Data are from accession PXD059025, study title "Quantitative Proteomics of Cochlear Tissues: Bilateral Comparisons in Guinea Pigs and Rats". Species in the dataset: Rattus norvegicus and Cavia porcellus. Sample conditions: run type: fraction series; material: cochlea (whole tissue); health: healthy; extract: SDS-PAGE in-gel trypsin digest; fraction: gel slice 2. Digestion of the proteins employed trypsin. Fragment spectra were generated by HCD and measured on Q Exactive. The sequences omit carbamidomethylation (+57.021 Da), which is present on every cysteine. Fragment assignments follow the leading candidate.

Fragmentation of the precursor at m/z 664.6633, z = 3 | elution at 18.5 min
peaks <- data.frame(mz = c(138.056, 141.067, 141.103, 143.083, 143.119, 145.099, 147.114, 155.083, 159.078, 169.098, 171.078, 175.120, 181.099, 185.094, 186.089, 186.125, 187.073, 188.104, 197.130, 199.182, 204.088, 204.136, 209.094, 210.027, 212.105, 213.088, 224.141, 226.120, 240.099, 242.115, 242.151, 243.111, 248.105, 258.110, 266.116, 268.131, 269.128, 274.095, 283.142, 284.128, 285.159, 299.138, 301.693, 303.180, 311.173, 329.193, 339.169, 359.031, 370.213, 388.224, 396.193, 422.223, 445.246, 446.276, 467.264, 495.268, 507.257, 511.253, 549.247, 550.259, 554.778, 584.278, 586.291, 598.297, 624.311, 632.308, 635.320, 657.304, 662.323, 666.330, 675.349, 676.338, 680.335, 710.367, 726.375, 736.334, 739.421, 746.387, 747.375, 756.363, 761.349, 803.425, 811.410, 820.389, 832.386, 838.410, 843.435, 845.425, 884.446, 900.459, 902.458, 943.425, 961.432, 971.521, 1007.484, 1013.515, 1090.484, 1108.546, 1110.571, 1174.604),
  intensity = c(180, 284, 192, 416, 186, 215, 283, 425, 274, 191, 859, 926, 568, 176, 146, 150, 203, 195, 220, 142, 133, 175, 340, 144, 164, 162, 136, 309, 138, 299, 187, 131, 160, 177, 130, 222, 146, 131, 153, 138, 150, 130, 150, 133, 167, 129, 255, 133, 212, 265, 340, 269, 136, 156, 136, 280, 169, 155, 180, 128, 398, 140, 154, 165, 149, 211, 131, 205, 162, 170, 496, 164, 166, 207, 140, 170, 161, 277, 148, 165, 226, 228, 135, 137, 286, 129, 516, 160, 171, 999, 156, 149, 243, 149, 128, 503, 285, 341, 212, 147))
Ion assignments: a2 159.08, y1 175.12, b2 187.07, GPA internal 226.12, AGE-H2O internal 240.10, GP(+15.99)A internal 242.12, AGE internal 258.11, GPP(+15.99) internal 268.13, QGP internal 283.14, P(+15.99)GP(+15.99) internal 284.13, GVQ internal 285.16, GP(+15.99)AG internal 299.14, P(+15.99)GPA internal 339.17, QGPP(+15.99) internal 396.19, y8 2+ 422.22, y10 2+ 507.26, P(+15.99)GP(+15.99)AGV internal 511.25, y6 675.35, y15 2+ 726.38, y7 746.39, y18-NH3 2+ 838.41, y8 843.44, y9 900.46, y10 1013.52, y11 1110.57
Best hit: GEP(+15.99)GP(+15.99)AGVQGPP(+15.99)GPAGEEGKR (long shot)